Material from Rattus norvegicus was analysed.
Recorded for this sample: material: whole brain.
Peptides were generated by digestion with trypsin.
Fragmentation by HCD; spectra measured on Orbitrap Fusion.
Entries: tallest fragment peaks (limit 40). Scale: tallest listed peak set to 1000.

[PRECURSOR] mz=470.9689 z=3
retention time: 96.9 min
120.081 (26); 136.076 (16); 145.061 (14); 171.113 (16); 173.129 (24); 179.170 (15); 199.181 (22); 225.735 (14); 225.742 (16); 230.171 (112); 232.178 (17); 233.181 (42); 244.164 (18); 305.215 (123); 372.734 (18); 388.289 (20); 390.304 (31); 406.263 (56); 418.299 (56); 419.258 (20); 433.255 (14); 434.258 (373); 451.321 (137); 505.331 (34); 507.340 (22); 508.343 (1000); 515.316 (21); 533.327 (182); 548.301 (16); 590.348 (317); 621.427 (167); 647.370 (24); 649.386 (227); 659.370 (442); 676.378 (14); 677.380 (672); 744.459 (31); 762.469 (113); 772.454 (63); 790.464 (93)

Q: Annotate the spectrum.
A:
145.06 → GS internal
171.11 → IG internal
305.22 → cleaved tag
406.26 → a1
434.26 → b1
451.32 → y1
505.33 → a2
508.34 → y2
515.32 → b2-H2O
533.33 → b2
590.35 → b3
621.43 → y3
649.39 → a4
659.37 → b4-H2O
677.38 → b4
762.47 → a5
772.45 → b5-H2O
790.46 → b5

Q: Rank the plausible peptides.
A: [+304.2071]-EVGSIIGK[+304.2071]
Confidence in the match: 99%

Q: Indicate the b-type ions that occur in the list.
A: b1, b2, b3, b4 and b5.

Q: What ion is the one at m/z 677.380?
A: It is b4 at m/z 677.380: the first 4 residues (EVGS), charge 1+.

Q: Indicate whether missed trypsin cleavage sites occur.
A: It has none.